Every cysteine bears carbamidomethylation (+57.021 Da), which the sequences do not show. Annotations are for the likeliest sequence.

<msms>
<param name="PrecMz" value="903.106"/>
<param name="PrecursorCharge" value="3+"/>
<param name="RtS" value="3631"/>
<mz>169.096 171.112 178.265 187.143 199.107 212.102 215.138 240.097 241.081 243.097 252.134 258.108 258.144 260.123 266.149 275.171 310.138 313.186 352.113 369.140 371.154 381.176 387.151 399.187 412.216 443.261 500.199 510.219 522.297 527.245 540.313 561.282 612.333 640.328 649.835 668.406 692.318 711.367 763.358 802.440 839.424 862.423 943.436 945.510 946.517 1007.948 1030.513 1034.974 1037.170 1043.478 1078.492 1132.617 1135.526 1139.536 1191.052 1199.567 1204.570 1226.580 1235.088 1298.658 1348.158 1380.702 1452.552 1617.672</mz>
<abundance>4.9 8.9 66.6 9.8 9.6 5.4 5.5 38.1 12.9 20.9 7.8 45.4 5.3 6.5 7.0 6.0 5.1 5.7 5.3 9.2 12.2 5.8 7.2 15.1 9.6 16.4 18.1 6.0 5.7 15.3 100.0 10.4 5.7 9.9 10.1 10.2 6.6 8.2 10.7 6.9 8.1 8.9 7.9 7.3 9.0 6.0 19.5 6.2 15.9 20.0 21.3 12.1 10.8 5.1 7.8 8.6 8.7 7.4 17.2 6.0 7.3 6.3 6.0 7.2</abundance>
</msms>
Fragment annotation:
- 561.282: y5
- 692.318: y6 +M
- 763.358: y7 +A
- 862.423: y8 +V
- 1030.513: y10 +PA
- 1204.570: y12 +SS
- 215.138: b2 +TI
- 187.143: a2
Sequence: TITSQWKEEDATLSSPAVAMPTMGR, probability 90%
Molecular formula: C115H187N31O40S2
Matched intensity: 10%
Cleavages seen: 7 of 24
Order not shown by the fragments: T1-I2, T3-L13, P16-A17, P21-R25

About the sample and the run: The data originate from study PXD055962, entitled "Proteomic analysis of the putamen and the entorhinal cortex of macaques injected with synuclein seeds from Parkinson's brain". Sample conditions: organism: Papio (baboon). Digestion of the proteins employed trypsin. How were the spectra acquired? On Orbitrap Fusion Lumos, using HCD.